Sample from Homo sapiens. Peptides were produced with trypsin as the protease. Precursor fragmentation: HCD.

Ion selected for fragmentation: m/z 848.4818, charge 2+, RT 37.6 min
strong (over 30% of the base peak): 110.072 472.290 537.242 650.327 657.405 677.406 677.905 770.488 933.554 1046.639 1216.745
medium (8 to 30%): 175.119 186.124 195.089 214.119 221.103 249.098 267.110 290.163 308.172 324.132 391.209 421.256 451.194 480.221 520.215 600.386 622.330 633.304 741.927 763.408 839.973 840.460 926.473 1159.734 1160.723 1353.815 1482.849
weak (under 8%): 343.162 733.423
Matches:
#1 NVEHGIIYIGKPSLR [secure]
PTMs: none; Molecular formula: C77H126N22O21; Calculated mass: 1694.9468 Da; Bond coverage: 11 of 14; Protein match: Calcium uptake protein 2, mitochondrial (MICU2, Q8IYU8); Protein positions: 72-86; Taxon: Homo sapiens; Measured neutral mass: 1694.949 Da; Stretches of unproven order: N1-V2, P12-L14
Peak identities: 175.119 is y1; 472.290 is y4; 600.386 is y5; 657.405 is y6; 770.488 is y7; 933.554 is y8; 1046.639 is y9; 1216.745 is y11; 1353.815 is y12; 677.406 is y12^2+; 1482.849 is y13; 741.927 is y13^2+; 214.119 is b2; 343.162 is b3; 480.221 is b4; 537.242 is b5; 650.327 is b6; 763.408 is b7; 926.473 is b8; 520.215 is b5-NH3; 633.304 is b6-NH3; 186.124 is a2; 622.330 is a6; 839.973 is precursor-NH3^2+; 195.089 is HG internal; 249.098 is EH-H2O internal; 267.110 is EH internal; 308.172 is HGI internal; 324.132 is EHG internal; 421.256 is HGII internal; 110.072 is imm. H; 677.905 is y12^2+ iso1